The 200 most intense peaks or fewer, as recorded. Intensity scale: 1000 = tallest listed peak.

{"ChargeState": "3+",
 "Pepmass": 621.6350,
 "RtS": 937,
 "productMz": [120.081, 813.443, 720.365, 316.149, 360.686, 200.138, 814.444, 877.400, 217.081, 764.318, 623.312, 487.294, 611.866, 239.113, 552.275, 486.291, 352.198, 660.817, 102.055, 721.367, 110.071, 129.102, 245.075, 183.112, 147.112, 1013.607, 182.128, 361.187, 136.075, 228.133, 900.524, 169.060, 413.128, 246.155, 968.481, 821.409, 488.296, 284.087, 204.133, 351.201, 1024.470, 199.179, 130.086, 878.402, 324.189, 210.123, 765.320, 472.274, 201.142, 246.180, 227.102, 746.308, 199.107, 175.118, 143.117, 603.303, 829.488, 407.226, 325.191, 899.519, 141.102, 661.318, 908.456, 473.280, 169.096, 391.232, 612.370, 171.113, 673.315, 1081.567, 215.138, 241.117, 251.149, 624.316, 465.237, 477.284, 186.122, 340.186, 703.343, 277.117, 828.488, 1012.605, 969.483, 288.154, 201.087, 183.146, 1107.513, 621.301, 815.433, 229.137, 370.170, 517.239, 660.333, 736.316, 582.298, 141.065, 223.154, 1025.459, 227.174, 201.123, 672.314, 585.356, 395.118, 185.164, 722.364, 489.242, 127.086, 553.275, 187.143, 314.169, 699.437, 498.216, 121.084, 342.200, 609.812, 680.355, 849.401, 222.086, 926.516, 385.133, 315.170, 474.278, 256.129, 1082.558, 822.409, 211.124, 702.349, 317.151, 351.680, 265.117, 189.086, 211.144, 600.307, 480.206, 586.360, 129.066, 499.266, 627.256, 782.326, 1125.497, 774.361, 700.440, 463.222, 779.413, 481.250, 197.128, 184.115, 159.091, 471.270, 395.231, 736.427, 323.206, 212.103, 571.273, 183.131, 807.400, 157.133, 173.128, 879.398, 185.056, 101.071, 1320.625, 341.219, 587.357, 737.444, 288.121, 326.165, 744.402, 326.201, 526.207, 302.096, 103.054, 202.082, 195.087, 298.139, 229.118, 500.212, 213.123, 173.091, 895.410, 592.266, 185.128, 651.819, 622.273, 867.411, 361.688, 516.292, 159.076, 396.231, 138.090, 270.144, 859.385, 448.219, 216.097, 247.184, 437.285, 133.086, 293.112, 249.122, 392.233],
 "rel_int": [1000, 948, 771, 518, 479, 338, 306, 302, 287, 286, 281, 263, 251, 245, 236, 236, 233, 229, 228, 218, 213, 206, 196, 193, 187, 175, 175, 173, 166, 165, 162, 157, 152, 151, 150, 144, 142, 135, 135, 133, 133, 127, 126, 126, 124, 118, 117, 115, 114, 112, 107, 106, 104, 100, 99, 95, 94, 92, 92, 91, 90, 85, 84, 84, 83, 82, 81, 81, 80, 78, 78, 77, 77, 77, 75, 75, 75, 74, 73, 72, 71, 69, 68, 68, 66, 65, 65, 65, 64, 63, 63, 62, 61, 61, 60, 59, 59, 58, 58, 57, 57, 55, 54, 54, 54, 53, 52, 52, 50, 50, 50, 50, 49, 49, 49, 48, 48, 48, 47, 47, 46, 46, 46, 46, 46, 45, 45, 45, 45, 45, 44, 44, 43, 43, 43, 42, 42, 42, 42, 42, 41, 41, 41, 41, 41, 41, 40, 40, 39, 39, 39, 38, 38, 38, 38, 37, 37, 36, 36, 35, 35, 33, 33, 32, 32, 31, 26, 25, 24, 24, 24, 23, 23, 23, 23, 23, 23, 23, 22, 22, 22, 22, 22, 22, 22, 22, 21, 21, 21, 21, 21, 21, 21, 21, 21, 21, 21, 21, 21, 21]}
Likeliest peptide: EGDEITHIFTPASNFGK (confidence 99%)
Mods: none
Elemental formula: C83H123N21O28
Calculated mass: 1861.8846 Da
Mass error: -0.8 ppm
Share of listed intensity explained: 39%
Backbone bonds with an ion: 13 of 16
Protein match: Electron transfer flavoprotein subunit alpha, mitochondrial (etfa, Q54FD7)
Position in protein: 114-130
Protein's organism: Dictyostelium discoideum
Explained peaks:
102.055	a1
110.071	imm. H
120.081	imm. F
121.084	imm. F isotope
129.102	y1-H2O
130.086	y1-NH3
147.112	y1
159.076	a2
169.060	b2-H2O
186.122	y2-H2O
204.133	y2
256.129	internal-PAS
270.144	internal-TPA
284.087	b3-H2O
302.096	b3
351.201	y3
351.680	y7-H2O 2+
352.198	internal-ITH
360.686	y7 2+
361.187	y7 2+ isotope
361.688	y7 2+ 2nd isotope
370.170	internal-PASN
413.128	b4-H2O
448.219	y4-NH3
465.237	y4
499.266	internal-THIF
517.239	internal-PASNF
526.207	b5-H2O
552.275	y5
553.275	y5 isotope
609.812	y11 2+
623.312	y6
624.316	y6 isotope
627.256	b6-H2O
651.819	y12-NH3 2+
660.333	y12 2+
702.349	y7-H2O
703.343	y7-NH3
720.365	y7
721.367	y7 isotope
722.364	y7 2nd isotope
764.318	b7-H2O
765.320	b7-H2O isotope
782.326	b7
821.409	y8
822.409	y8 isotope
867.411	a8
877.400	b8-H2O
878.402	b8-H2O isotope
879.398	b8-H2O 2nd isotope
895.410	b8
968.481	y9
969.483	y9 isotope
1024.470	b9-H2O
1081.567	y10

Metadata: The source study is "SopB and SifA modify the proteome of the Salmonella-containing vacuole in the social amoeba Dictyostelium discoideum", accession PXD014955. The study's record names Dictyostelium discoideum and Salmonella enterica subsp. enterica serovar Typhimurium str. 14028S. Recorded for this sample: fraction: gel slice 7. The sample was digested using trypsin. Instrument and fragmentation method: Q Exactive, HCD.